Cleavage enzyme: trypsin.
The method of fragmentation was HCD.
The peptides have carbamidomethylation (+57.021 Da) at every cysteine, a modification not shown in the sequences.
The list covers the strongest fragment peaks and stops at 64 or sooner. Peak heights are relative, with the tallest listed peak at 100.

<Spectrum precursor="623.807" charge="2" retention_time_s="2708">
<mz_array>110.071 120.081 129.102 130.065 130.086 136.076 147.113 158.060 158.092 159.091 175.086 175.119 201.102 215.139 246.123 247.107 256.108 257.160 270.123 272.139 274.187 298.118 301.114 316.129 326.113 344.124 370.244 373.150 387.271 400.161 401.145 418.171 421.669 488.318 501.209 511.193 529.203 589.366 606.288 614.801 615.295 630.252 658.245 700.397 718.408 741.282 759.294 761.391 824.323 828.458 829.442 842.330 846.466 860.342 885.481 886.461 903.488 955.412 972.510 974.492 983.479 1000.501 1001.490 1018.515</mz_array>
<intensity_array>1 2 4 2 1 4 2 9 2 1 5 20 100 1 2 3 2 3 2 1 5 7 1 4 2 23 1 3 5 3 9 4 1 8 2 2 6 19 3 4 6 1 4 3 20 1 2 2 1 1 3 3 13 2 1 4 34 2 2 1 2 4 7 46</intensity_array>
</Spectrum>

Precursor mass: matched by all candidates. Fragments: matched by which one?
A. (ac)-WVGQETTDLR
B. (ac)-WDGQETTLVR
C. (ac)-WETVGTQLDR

(ac)-WDGQETTLVR (B). Totals of matched b and y ions: 2 for A, 15 for B and 2 for C.

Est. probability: 0.99
Peak assignments: y1 = 175.119, y2 = 274.187, y3 = 387.271, y4 = 488.318, y5 = 589.366, y6 = 718.408, y7 = 846.466, y8 = 903.488, y9 = 1018.515, b2 = 344.124, b3 = 401.145, b4 = 529.203, b5 = 658.245, b6 = 759.294, b7 = 860.342, y1-NH3 = 158.092, y2-NH3 = 257.160, y3-NH3 = 370.244, y6-H2O = 700.397, y7-H2O = 828.458, y7-NH3 = 829.442, y8-H2O = 885.481, y8-NH3 = 886.461, y9-H2O = 1000.501, y9-NH3 = 1001.490, b2-H2O = 326.113, b4-H2O = 511.193, b6-H2O = 741.282, b7-H2O = 842.330, b8-H2O = 955.412, a1 = 201.102, a2 = 316.129, a3 = 373.150, a4 = 501.209, a5 = 630.252, prec-H2O^2+ = 614.801, prec-NH3^2+ = 615.295, TL internal = 215.139, DGQ internal = 301.114, immonium W = 159.091